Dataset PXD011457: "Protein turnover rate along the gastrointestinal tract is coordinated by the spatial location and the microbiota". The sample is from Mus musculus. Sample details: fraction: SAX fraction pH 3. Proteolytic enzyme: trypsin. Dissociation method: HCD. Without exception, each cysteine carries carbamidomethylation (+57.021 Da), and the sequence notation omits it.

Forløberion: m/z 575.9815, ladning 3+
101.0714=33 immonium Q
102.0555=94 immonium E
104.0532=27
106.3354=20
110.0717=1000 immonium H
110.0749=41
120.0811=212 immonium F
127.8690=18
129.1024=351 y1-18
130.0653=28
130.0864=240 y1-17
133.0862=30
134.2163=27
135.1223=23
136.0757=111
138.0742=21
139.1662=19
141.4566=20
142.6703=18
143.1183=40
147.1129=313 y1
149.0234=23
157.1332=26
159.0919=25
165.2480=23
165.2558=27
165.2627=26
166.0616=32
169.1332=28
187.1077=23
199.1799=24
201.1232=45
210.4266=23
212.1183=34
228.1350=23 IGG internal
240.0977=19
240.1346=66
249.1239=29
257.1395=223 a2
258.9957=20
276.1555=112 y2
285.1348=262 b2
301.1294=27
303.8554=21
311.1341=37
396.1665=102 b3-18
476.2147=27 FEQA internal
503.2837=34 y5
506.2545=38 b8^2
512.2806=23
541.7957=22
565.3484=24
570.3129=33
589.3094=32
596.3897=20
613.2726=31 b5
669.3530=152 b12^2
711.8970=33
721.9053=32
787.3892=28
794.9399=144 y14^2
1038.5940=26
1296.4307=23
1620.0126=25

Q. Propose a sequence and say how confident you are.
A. HFEQAIERVIGGLEK (99%)

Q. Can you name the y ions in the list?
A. y1, y2, y5 and y14.